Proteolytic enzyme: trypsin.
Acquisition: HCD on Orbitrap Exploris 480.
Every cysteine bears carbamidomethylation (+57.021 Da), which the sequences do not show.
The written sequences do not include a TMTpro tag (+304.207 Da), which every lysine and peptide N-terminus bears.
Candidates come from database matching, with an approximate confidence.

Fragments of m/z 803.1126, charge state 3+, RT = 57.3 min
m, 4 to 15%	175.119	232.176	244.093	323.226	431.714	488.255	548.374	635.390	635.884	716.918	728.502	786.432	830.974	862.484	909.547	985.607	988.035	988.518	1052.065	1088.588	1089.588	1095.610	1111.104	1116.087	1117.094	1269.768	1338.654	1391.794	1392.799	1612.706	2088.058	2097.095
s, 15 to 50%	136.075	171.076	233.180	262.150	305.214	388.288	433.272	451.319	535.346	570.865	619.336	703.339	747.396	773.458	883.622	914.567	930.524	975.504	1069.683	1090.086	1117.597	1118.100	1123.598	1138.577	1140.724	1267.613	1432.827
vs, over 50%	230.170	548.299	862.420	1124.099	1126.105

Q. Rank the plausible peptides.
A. QDAQDLYEAGEKK
Confidence: very high, 99%
Lower-ranked matches: nothing close

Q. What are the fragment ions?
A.
136.08 → immonium Y
244.09 → int QD
305.21 → intact tag
433.27 → b1
451.32 → y1
535.35 → y4^2+
548.30 → b2
570.87 → y5^2+
619.34 → b3
635.39 → y6^2+
716.92 → y7^2+
747.40 → b4
773.46 → y8^2+
830.97 → y9^2+
862.42 → b5
883.62 → y2
930.52 → y11^2+
975.50 → b6
988.04 → y12^2+
1069.68 → y4
1138.58 → b7
1140.72 → y5
1267.61 → b8
1269.77 → y6
1338.65 → b9
1432.83 → y7